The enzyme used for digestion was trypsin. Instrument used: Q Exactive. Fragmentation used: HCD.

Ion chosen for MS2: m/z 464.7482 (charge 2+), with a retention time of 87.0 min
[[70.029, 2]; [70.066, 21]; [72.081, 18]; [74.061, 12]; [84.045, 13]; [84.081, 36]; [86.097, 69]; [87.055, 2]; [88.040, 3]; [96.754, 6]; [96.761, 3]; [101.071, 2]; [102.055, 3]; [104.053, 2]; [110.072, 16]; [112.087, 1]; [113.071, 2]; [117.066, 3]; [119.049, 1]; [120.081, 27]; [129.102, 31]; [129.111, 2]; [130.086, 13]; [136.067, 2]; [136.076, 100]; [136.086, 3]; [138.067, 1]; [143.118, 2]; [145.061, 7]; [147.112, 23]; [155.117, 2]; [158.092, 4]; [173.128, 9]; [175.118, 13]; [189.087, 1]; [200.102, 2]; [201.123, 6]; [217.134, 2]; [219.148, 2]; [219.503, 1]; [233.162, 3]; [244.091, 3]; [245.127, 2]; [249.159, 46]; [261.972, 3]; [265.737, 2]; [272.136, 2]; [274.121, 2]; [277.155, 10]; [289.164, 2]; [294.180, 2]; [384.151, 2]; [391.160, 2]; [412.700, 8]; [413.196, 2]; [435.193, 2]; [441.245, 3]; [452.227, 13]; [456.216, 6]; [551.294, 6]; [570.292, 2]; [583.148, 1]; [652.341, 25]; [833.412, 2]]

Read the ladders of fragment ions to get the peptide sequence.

Precursor: m/z 464.7482; charge: 2+; neutral mass: 927.482 Da.

Beginning at water plus a proton (19.018), read the y ions from the C-terminus:
y1 175.118: +156.100 = R
y2 289.164: +114.046 = N
y3 452.227: +163.063 = Y
y4 551.294: +99.067 = V
y5 652.341: +101.047 = T
Step from the final y ion to the whole peptide (MH+): 276.15 = a mass that would fit L/I + Y

So far the sequence reads <gap 276.15>TVYNR, with masses in place of the unread parts.

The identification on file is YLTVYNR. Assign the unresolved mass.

276.15: YL, 276.147 by calculation
Peptide mass: 927.481 Da (calculated).

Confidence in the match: 0.98
Peak assignments:
72.081  imm. V
74.061  imm. T
86.097  imm. L/I
87.055  imm. N
112.087  imm. R-NH3
136.076  imm. Y
158.092  y1-NH3
173.128  internal TV-CO
175.118  y1
201.123  internal TV
249.159  a2
272.136  y2-NH3
277.155  b2
289.164  y2
435.193  y3-NH3
452.227  y3
551.294  y4
652.341  y5